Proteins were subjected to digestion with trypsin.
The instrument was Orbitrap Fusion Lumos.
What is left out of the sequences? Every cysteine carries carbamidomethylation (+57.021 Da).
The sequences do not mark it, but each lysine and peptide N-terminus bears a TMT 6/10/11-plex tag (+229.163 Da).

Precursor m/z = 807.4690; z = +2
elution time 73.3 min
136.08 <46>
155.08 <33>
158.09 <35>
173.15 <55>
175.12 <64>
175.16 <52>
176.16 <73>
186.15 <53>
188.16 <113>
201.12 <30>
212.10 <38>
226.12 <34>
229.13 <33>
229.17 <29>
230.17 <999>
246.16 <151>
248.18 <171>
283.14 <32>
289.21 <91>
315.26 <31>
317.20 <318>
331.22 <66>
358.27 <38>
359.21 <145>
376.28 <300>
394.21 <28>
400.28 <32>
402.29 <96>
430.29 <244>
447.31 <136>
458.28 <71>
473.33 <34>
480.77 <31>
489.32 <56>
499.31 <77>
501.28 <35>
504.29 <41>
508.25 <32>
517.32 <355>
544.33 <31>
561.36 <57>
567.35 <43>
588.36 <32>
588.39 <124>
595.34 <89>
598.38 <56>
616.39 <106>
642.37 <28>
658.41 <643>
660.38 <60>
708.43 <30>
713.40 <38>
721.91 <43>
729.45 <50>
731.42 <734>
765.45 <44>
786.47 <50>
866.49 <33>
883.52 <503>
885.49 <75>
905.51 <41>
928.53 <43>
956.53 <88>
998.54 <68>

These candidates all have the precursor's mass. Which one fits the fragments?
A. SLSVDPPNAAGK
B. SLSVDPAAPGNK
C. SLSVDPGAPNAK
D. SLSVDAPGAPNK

Candidate C. Matching b and y ions: 9 for A, 9 for B, 15 for C and 10 for D.

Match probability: 99%
Assignments:
  376.28 y1
  447.31 y2
  561.36 y3
  658.41 y4
  729.45 y5
  786.47 y6
  883.52 y7
  998.54 y8
  317.20 b1
  430.29 b2
  517.32 b3
  616.39 b4
  731.42 b5
  885.49 b7
  956.53 b8
  358.27 y1-18
  544.33 y3-17
  866.49 y7-17
  499.31 b3-18
  598.38 b4-18
  713.40 b5-18
  289.21 a1
  402.29 a2
  489.32 a3
  588.39 a4
  928.53 a8
  155.08 int PG
  201.12 int LS
  212.10 int PN
  226.12 int PGA
  283.14 int APN
  508.25 int PGAPNA
  230.17 cleaved tag